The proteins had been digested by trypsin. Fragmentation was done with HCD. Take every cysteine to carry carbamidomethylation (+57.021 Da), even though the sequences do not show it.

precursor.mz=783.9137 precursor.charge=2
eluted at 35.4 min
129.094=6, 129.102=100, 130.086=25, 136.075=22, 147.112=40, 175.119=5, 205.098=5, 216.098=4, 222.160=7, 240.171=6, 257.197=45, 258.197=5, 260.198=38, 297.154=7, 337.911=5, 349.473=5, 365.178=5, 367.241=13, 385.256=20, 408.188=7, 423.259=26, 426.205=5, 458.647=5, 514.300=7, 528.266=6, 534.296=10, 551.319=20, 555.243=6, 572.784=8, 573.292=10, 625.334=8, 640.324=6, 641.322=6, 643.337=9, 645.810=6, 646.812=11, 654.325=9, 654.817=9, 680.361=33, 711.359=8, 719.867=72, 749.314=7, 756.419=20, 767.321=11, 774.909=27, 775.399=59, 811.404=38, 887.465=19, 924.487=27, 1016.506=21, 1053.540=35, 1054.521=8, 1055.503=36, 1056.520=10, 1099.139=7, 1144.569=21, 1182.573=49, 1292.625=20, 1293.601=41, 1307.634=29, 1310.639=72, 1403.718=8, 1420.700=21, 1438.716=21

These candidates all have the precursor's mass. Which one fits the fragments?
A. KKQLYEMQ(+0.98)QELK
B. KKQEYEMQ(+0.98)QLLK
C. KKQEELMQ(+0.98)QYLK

KKQEELMQ(+0.98)QYLK, candidate C. Looking at matched b and y ions, we get 11 for A, 13 for B and 24 for C.

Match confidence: very strong
Fragment ions:
mz,ion
129.102,y1-H2O
130.086,y1-NH3
136.075,immonium Y
147.112,y1
240.171,b2-NH3
257.197,b2
260.198,y2
367.241,b3-H2O
385.256,b3
423.259,y3
514.300,b4
534.296,y4-NH3
551.319,y4
572.784,b9++
625.334,b5-H2O
643.337,b5
645.810,b10-NH3++
646.812,y10-H2O++
654.325,b10++
680.361,y5
711.359,y11-NH3++
719.867,y11++
756.419,b6
774.909,prec-H2O++
775.399,prec-NH3++
811.404,y6
887.465,b7
924.487,y7
1016.506,b8
1053.540,y8
1144.569,b9
1182.573,y9
1292.625,y10-H2O
1293.601,y10-NH3
1307.634,b10
1310.639,y10
1420.700,b11
1438.716,y11